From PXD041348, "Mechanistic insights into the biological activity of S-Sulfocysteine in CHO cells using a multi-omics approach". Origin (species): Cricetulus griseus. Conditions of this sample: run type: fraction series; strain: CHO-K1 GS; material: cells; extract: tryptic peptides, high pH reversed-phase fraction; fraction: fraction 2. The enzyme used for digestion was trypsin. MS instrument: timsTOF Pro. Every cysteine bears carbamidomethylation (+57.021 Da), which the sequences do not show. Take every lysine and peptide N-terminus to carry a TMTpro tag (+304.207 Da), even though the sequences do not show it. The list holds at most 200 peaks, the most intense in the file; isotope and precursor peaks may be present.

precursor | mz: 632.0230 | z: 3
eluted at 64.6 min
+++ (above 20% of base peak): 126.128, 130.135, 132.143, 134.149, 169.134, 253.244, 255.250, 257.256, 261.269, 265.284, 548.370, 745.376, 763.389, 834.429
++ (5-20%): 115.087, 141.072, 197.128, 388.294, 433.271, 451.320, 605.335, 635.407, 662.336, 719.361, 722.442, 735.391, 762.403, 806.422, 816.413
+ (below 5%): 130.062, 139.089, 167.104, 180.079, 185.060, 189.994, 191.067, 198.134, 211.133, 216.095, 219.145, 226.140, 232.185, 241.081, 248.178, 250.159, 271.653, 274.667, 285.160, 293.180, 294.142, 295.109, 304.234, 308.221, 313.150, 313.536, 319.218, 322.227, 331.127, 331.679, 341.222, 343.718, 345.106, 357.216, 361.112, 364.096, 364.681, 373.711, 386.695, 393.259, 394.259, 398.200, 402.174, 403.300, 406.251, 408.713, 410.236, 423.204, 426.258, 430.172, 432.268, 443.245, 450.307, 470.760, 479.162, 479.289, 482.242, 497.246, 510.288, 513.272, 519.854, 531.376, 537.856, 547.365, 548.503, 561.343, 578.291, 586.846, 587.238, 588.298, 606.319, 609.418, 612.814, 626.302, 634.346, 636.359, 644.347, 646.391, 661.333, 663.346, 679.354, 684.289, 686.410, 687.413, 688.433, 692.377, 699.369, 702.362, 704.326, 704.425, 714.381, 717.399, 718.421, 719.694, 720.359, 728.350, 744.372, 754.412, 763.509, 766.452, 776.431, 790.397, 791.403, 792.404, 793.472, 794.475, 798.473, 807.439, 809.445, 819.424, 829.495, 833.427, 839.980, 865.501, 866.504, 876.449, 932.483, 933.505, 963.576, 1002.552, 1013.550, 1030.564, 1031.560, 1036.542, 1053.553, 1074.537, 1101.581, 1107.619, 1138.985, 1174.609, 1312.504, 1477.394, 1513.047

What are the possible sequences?
QDGGTAPVAASSPK
Est. probability: 99%

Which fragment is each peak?
y1 at 451.320 | y2 at 548.370 | y3 at 635.407 | y4 at 722.442 | y5 at 793.472 | y7 at 963.576 | b1 at 433.271 | b4 at 662.336 | b5 at 763.389 | b6 at 834.429 | b9 at 1101.581 | y4-H2O at 704.425 | y11-H2O^2+ at 636.359 | b3-NH3 at 588.298 | b5-H2O at 745.376 | b6-H2O at 816.413 | a4 at 634.346 | a5 at 735.391 | DGGT internal at 331.127 | reporter ion at 126.128 | reporter ion at 130.135 | reporter ion at 132.143 | reporter ion at 134.149 | y5 isotope at 794.475

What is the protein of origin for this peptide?
RNA-binding protein 15 (Rbm15, A0A8C2L987), residues 769 to 782; number of other genes with the same peptide: 1.